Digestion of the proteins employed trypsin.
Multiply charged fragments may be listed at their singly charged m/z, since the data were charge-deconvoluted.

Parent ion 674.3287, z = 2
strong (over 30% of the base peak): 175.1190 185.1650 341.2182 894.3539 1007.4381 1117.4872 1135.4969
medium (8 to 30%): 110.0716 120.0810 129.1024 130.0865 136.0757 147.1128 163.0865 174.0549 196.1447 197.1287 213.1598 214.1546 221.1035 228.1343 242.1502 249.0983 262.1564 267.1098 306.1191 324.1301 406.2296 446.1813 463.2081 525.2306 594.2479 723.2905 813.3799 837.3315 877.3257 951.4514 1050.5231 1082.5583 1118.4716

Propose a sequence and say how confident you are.
LVQLGNEMC[+57.0215]QR (prob. 0.99)

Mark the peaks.
175.1190 (y1 +R); 463.2081 (y3 +C[+57.0215]Q); 594.2479 (y4 +M); 723.2905 (y5 +E); 837.3315 (y6 +N); 894.3539 (y7 +G); 1007.4381 (y8 +L); 1135.4969 (y9 +Q); 213.1598 (b2 +LV); 341.2182 (b3 +Q); 446.1813 (y3-NH3); 877.3257 (y7-NH3); 1117.4872 (y9-H2O); 1118.4716 (y9-NH3); 185.1650 (a2); 214.1546 (internal QL-CO); 228.1343 (internal VQ); 242.1502 (internal QL)

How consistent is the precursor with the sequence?
Using the theoretical m/z of 674.3290, one obtains an error of -0.5 ppm.

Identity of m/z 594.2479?
The signal at m/z 594.2479 is annotated y4: the last 4 residues (MCQR), charge 1+.